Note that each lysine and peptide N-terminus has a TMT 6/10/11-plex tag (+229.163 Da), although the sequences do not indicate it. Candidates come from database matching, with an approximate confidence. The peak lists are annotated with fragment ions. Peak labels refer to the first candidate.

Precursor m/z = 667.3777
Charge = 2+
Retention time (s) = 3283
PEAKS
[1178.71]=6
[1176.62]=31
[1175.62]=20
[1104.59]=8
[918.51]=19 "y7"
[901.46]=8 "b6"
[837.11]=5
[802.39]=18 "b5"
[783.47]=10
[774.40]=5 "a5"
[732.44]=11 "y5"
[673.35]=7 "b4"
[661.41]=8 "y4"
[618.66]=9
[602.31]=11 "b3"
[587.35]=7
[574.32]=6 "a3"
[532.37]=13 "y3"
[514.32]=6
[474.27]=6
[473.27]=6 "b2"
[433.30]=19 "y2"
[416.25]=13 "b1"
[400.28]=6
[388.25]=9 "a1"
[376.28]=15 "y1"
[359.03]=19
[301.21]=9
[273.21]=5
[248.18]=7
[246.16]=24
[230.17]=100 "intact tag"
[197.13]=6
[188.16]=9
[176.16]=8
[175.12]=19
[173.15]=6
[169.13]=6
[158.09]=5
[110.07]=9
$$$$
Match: WGEAEVGK (secure, 99%)
Modified residues: only the fixed ones; Formula: C55[13C]8H98N12[15N]2O17; Explained intensity: 52%; Backbone bonds with an ion: 7 of 7; Source protein: Ryanodine receptor 1 (RYR1, A0A3Q2ID92); Protein positions: 1342-1349; Species: Equus caballus; Measured neutral mass: 1332.741 Da; Residues whose order the peaks leave open: none

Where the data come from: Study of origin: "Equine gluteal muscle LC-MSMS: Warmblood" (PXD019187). The sample originates from Equus caballus. Experimental condition: strain: Warmblood; material: gluteus medius muscle; mixed groups: myofibrillar myopathy and control horses in one TMT10 set; extract: RIPA buffer protein extract, tryptic peptides. Proteolysis: trypsin. Which instrument? Q Exactive HF.